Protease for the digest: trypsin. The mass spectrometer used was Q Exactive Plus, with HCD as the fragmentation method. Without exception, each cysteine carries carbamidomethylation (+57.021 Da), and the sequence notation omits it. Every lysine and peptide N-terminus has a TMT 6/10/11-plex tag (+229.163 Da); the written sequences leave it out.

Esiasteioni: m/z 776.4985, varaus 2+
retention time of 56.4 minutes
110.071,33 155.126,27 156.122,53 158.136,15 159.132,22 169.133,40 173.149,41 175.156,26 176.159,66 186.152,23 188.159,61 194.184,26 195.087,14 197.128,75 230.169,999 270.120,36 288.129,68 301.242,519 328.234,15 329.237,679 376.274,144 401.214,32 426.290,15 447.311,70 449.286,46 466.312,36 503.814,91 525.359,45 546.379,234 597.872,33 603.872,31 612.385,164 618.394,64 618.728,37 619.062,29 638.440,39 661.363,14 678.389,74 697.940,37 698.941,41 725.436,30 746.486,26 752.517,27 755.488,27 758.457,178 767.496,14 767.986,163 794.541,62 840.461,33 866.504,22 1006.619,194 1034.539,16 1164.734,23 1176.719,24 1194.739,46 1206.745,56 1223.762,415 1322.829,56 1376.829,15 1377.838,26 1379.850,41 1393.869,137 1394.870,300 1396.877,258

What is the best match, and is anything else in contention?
{"VPVIRPDVAK": 0.99}

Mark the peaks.
169.13 internal PV-CO, 197.13 internal PV, 230.17 tag ion, 301.24 a1, 329.24 b1, 376.27 y1, 426.29 b2, 447.31 y2, 466.31 internal PVIR, 503.81 b7^2, 525.36 b3, 546.38 y3, 603.87 y9-NH3^2, 612.39 y9^2, 638.44 b4, 678.39 internal PVIRPD, 758.46 y5, 767.50 precursor-H2O^2, 767.99 precursor-NH3^2, 794.54 b5, 1006.62 b7, 1176.72 b9, 1206.75 y9-NH3, 1223.76 y9

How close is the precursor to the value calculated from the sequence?
The mass error is -5.8 ppm, as the calculated m/z is 776.5030.

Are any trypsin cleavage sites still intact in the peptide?
Zero missed sites.